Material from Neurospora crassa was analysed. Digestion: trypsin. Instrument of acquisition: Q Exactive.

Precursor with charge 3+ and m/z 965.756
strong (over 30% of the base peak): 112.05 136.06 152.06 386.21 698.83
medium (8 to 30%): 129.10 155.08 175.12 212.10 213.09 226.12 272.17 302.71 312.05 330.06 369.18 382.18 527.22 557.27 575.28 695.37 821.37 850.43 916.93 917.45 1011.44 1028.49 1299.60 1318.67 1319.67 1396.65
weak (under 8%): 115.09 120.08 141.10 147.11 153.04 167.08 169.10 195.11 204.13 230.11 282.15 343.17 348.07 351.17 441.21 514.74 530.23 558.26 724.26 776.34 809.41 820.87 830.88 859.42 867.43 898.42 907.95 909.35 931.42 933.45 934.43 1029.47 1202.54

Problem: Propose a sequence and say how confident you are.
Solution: {"RADS(+79.97)DVGQM(+15.99)TLQTPPSSPGSSAAGDPNR": "very high"}

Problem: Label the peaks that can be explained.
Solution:
mz,ion
175.12,y1
386.21,y3
558.26,y5
931.42,y10
1028.49,y11
514.74,y11++
1202.54,y13
1299.60,y14
1396.65,y15
698.83,y15++
343.17,b3
724.26,b6
909.35,b8
1011.44,b19++
369.18,y3-NH3
527.22,b5-H3PO4
530.23,b10-H3PO4++
212.10,SAA-H2O internal
230.11,SAA internal
282.15,PPS internal

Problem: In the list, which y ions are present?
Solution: y1, y3, y5, y10, y11, y13, y14 and y15.

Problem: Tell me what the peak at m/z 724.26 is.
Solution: m/z 724.26 = b6; the first 6 residues (RADSDV), charge 1+.

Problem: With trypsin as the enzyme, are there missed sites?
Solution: 1 found, after R1.

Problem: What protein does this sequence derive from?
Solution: Nuclear elongation and deformation protein 1 (NCU03137, Q7SDV3), residues 345 to 372.